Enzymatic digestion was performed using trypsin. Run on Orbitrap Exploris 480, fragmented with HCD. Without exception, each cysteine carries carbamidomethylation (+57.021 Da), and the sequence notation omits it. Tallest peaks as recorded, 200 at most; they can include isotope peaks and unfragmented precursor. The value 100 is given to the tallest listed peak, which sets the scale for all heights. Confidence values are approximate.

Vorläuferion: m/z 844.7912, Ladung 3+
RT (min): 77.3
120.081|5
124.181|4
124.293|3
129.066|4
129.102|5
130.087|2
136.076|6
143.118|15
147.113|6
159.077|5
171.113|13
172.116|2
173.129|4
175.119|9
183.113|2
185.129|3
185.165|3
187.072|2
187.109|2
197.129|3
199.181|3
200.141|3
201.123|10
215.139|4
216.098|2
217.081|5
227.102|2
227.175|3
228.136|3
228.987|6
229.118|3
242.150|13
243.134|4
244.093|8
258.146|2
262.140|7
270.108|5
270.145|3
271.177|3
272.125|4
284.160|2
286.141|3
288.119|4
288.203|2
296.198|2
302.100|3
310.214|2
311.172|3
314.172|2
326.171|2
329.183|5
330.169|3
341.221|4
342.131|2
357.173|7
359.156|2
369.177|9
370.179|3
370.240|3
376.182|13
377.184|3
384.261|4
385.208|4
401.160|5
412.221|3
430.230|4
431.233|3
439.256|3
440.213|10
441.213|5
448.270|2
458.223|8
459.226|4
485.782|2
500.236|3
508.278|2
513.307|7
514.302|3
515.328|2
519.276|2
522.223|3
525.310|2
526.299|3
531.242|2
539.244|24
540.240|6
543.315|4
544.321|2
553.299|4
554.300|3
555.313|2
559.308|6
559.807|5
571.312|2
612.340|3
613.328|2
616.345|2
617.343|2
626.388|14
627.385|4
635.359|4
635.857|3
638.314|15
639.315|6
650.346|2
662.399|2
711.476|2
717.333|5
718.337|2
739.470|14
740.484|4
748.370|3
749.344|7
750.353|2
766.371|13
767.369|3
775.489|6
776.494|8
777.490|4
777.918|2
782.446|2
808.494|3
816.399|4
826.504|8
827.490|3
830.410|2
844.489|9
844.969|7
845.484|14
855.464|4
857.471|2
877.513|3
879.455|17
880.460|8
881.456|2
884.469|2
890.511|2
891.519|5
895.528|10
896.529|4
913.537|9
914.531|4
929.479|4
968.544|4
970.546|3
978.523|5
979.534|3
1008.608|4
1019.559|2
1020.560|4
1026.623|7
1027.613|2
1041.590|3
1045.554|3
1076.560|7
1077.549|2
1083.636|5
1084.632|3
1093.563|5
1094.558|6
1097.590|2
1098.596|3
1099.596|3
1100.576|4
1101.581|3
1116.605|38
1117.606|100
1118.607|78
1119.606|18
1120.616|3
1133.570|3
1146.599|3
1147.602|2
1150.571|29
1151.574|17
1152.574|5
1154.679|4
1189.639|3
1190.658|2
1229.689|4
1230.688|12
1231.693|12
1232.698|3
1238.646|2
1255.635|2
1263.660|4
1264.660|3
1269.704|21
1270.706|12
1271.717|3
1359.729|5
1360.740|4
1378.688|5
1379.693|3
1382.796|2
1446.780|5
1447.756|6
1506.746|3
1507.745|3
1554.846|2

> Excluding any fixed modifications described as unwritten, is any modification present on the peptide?
None to report.

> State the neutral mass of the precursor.
First m/z − 1.00728, then × 3: 2531.352 Da.

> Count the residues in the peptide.
24 amino acid residues.

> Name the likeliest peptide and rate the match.
1. GKALELLSSLGAEIGDVLQVYNDK (prob. 99%)

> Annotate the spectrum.
y(10) = 1150.571, y(4) = 539.244, b(13) = 1269.704, y(10) isotope = 1151.574, y(7) = 879.455, y(5) = 638.314, y(3) = 376.182, y(6) = 766.371, b(13) isotope = 1270.706, y(7) isotope = 880.460, y(6)-17 = 749.344, y(2) = 262.140, y(5) isotope = 639.315, y(1) = 147.113, imm Y = 136.076, y(1)-18 = 129.102, y(10) 2nd isotope = 1152.574, b(3)-18^2+ = 120.081, y(8) = 978.523, b(13)^2+ = 635.359, IGDV internal = 385.208, y(11) = 1263.660, GDV internal = 272.125, y(6) isotope = 767.369, b(13)^2+ isotope = 635.857, y(8) isotope = 979.534, IGD internal = 286.141, y(11) isotope = 1264.660, y(4)-17 = 522.223, b(13) 2nd isotope = 1271.717, VYN internal = 377.184, b(16)^2+ = 777.918, y(6)-17 isotope = 750.353, y(1)-17 = 130.087, b(16) = 1554.846, SLG internal = 258.146, y(3)-17 = 359.156, ALE internal = 314.172, b(14) = 1382.796, y(7) 2nd isotope = 881.456
Apparently also in the isolation window: GLASQIPEDLFNLIR (2+, m/z 843.47): b(2) = 171.113, y(1) = 175.119, b(3) = 242.150, y(2) = 288.203, b(4) = 329.183, y(4) = 515.328, y(5) = 662.399, y(7) = 890.511, y(9) = 1116.605, y(10) = 1229.689